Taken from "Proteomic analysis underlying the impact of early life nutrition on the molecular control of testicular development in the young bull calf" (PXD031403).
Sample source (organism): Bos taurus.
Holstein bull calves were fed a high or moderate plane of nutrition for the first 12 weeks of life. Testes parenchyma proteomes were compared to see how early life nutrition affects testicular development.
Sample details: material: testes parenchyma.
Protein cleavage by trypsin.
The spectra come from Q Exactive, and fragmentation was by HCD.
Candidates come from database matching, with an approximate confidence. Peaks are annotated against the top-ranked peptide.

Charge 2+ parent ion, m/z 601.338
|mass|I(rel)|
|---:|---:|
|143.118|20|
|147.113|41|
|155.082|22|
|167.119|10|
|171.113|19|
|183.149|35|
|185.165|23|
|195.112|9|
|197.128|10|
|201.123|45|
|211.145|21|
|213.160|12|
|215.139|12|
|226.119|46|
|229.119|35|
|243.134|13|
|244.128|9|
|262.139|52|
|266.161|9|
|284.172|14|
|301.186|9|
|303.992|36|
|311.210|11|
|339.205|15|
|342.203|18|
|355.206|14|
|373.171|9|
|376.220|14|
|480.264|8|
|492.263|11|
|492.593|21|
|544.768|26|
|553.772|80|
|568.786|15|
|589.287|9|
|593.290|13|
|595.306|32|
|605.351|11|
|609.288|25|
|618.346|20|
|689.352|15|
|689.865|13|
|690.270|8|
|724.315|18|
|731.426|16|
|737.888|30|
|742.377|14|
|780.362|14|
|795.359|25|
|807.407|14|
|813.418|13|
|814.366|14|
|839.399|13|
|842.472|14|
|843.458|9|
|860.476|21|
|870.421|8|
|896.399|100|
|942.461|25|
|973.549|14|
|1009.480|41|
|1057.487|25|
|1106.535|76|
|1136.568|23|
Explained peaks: y1 = 147.113 | y3 = 376.220 | y5 = 618.346 | y6 = 731.426 | y7 = 860.476 | y8 = 973.549 | b2 = 229.119 | b3 = 342.203 | a2 = 201.123
Candidate: DLLEIIETQK
Probability: 99%
PTMs: none
Formula: C53H92N12O19
Calculated mass: 1200.6602 Da
Share of listed intensity explained: 16%
Cleavages seen: 6 of 9
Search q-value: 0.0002
Protein match: GRIP and coiled-coil domain-containing protein 1 (GCC1, E1BJZ4)
Location: 16-25
Species: Bos taurus
Measured neutral mass: 1200.661 Da
Residues the ladder does not order: D1-L2, I6-E7, T8-Q9